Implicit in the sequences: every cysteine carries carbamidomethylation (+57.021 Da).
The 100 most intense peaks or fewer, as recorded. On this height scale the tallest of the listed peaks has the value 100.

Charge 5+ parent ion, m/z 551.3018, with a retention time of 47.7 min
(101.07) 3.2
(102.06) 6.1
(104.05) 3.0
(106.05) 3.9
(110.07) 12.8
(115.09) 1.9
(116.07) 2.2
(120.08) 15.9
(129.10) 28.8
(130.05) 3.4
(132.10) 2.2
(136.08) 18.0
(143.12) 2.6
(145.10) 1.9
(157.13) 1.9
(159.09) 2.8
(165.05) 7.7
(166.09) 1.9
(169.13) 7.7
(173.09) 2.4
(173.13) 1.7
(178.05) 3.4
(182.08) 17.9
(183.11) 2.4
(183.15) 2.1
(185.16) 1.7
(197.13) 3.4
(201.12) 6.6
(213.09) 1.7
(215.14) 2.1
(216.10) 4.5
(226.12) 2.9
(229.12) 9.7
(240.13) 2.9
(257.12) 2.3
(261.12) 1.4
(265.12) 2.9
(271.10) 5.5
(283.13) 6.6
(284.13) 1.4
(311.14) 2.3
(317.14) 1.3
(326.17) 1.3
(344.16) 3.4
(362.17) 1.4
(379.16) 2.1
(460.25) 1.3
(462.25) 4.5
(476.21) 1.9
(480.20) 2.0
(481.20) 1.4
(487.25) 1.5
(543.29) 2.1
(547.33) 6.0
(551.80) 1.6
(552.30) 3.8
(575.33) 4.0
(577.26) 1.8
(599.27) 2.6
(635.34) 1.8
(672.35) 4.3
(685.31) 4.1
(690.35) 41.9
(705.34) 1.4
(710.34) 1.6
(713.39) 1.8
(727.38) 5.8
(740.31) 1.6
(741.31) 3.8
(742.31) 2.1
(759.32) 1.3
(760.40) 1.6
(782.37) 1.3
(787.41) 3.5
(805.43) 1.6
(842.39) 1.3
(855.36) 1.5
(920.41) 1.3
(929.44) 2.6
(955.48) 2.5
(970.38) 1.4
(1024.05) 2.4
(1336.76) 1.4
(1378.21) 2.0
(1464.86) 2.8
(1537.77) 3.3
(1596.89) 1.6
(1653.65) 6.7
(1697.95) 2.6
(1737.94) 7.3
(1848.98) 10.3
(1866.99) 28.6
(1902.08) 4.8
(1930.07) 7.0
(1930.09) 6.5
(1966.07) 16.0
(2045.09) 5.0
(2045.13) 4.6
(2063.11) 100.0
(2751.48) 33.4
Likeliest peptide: FRGTLDPVEKALRDAKLDKSQIHD
Certainty: firm, 99%
Calculated monoisotopic mass: 2751.4668 Da | Share of listed intensity explained: 55% | Bonds covered: 13 of 23 | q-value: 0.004 | From protein: Heat shock cognate 71 kDa protein (Hspa8, P63017) | Protein positions: 310-333 | Taxon: Mus musculus | Stretches of unproven order: F1-T4, A11-R13, D14-K16, S20-I22, H23-D24
Peak labels: y_18 = 2063.11; b_6 = 690.35; y_16 = 1866.99; y_17 = 1966.07; immonium F = 120.08; immonium H = 110.07; y_16-H2O = 1848.98; internal-LD = 229.12; internal-PV-CO = 169.13; y_15 = 1737.94; internal-LD-CO = 201.12; immonium E = 102.06; a_5 = 547.33; y_6 = 727.38; y_2 = 271.10; y_18-H2O = 2045.13; internal-SQ = 216.10; b_4 = 462.25; b_6-H2O = 672.35; b_5 = 575.33; b_7 = 787.41; internal-PV = 197.13; immonium Q = 101.07; y_5 = 599.27; y_8 = 955.48; internal-TL = 215.14; y_11²⁺ = 635.34; internal-DP = 213.09; y_14²⁺ = 805.43; y_6-NH3 = 710.34; internal-LDP = 326.17; y_7 = 842.39

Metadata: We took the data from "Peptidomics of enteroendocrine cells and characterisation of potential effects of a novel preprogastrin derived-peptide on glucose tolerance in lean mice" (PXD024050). Source species: Mus musculus. There was no protease digestion in this experiment. The mass spectrometer used for acquisition was Q Exactive.